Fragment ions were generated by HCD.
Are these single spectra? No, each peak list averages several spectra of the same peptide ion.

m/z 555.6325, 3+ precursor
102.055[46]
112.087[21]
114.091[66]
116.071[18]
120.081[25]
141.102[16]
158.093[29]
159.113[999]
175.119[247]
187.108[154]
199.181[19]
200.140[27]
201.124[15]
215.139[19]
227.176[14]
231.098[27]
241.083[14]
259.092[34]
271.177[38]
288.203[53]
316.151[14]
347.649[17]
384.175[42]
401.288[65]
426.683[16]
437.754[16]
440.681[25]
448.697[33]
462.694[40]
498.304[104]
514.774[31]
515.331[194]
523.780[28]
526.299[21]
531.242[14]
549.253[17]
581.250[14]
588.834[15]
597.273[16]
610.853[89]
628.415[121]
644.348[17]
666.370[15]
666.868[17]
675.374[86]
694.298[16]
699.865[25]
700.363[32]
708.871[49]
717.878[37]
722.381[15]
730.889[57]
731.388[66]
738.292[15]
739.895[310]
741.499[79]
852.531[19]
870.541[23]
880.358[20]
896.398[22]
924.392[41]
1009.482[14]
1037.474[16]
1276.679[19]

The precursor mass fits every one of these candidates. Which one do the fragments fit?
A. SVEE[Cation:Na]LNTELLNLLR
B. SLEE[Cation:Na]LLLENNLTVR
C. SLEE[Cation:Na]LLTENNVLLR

Option A. The matched b and y ions number 14 for A, 2 for B and 4 for C.

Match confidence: secure, 99%
Identified fragments: 175.119 (y1), 288.203 (y2), 401.288 (y3), 515.331 (y4), 628.415 (y5), 741.499 (y6), 870.541 (y7), 675.374 (y11 2+), 739.895 (y12 2+), 187.108 (b2), 316.151 (b3), 694.298 (b6), 924.392 (b8), 1037.474 (b9), 158.093 (y1-NH3), 271.177 (y2-NH3), 498.304 (y4-NH3), 852.531 (y7-H2O), 666.370 (y11-H2O 2+), 666.868 (y11-NH3 2+), 730.889 (y12-H2O 2+), 731.388 (y12-NH3 2+), 159.113 (a2), 896.398 (a8), 1009.482 (a9), 199.181 (internal-LL-CO), 227.176 (internal-LL), 231.098 (internal-TE), 102.055 (imm(E)), 112.087 (imm(R-NH3))